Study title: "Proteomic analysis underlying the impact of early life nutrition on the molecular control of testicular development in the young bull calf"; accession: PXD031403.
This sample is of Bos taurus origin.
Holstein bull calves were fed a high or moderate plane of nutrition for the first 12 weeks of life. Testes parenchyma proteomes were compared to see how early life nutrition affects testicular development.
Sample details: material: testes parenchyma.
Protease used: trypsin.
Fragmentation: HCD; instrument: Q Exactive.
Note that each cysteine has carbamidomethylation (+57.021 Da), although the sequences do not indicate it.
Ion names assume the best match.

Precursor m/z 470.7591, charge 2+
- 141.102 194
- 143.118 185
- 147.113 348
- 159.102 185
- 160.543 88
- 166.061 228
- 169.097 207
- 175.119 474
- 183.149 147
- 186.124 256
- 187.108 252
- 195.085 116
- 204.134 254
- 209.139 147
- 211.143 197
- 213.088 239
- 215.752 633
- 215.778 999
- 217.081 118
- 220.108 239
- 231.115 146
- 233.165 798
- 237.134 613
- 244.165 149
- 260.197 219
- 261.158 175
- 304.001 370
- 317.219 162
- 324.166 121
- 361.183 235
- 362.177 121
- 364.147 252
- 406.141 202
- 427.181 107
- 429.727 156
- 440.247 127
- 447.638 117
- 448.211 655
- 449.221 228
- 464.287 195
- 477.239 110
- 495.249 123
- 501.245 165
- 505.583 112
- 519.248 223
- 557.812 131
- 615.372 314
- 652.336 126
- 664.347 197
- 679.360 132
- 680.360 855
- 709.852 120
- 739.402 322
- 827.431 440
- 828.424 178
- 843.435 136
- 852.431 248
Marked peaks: 147.113 -> y1, 204.134 -> y2, 317.219 -> y3, 464.287 -> y4, 680.360 -> y6, 827.431 -> y7, 261.158 -> b2, 477.239 -> b4, 186.124 -> y2-H2O, 187.108 -> y2-NH3, 233.165 -> a2
Candidates:
1) LFSEFLGK - confident
Modified residues: none
Elemental formula: C46H69N9O12
Calculated mass: 939.5066 Da
Intensity explained: 26%
Bonds covered: 6 of 7
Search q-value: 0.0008
Residues the ladder does not order: S3-E4